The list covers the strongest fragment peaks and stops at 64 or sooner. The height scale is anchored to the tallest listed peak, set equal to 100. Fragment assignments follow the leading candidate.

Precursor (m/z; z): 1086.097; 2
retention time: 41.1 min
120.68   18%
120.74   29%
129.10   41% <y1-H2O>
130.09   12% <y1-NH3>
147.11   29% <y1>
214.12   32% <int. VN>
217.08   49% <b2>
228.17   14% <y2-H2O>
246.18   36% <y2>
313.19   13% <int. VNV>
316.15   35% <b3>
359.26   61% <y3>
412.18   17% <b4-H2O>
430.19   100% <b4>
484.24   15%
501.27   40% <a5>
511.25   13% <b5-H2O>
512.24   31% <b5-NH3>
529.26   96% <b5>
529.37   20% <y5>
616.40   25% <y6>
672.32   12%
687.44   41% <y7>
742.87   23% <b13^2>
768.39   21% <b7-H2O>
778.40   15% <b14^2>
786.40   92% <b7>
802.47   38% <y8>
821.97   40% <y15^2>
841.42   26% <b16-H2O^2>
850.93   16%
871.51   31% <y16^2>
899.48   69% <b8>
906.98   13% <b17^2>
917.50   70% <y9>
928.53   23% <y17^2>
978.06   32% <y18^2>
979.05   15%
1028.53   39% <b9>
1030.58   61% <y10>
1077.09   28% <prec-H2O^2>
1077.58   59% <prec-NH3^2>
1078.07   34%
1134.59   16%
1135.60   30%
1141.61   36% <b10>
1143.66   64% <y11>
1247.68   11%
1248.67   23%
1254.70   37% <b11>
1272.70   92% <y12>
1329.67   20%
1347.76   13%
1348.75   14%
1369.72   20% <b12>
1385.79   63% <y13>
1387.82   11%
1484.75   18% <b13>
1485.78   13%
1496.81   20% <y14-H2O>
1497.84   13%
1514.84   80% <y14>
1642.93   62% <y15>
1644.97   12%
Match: SEVNVKEIELLDDASGILVK
Confidence in the match: 99%
PTMs: none
Formula: C95H163N23O34
Theoretical neutral mass: 2170.1733 Da
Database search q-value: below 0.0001
Precursor neutral mass: 2170.179 Da
Stretches of unproven order: S1-E2, G16-I17

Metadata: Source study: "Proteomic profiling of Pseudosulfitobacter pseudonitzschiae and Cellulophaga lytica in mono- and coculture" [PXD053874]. Species listed for the study: Cellulophaga lytica and Pseudosulfitobacter pseudonitzschiae. Experimental condition: material: cells from agar colonies; medium: RMAR agar (1.2% agar). Protease used: trypsin. Data were collected with HCD fragmentation on Orbitrap Exploris 480.